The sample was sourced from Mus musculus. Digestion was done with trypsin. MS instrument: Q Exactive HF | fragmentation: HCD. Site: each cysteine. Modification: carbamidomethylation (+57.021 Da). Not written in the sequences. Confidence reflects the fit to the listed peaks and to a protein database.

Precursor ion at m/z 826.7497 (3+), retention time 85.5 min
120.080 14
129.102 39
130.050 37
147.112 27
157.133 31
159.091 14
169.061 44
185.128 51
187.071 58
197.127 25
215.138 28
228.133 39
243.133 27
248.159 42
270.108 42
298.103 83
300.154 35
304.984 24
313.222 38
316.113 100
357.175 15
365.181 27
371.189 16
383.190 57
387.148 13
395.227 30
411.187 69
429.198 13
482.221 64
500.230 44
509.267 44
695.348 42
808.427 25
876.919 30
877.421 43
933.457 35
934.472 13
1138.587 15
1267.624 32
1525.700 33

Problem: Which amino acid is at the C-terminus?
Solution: Lysine [K].

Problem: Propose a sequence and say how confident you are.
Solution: EGEIAILGGIEEESDKLWNFTK [0.99]

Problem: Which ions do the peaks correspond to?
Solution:
y1 147.11
y2 248.16
y3 395.23
y4 509.27
y5 695.35
y6 808.43
y9 1138.59
y10 1267.62
y12 1525.70
y15 2+ 876.92
y16 2+ 933.46
b2 187.07
b3 316.11
b4 429.20
b5 500.23
y1-H2O 129.10
b2-H2O 169.06
b3-H2O 298.10
b4-H2O 411.19
b5-H2O 482.22
int IA-CO 157.13
int IA 185.13
int EI-CO 215.14
int LGG 228.13
int EI 243.13
int GEI 300.15
int GGIE 357.18
int GEIA 371.19
immonium F 120.08
immonium W 159.09
y15 2+ M+1 877.42

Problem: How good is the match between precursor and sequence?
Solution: Calculated m/z: 826.7515; error: -2.1 ppm.

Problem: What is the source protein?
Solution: Cytokine receptor-like factor 3 (Crlf3, Q9Z2L7), residues 112 to 133.

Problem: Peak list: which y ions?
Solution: y1, y2, y3, y4, y5, y6, y9, y10, y12, y15 and y16.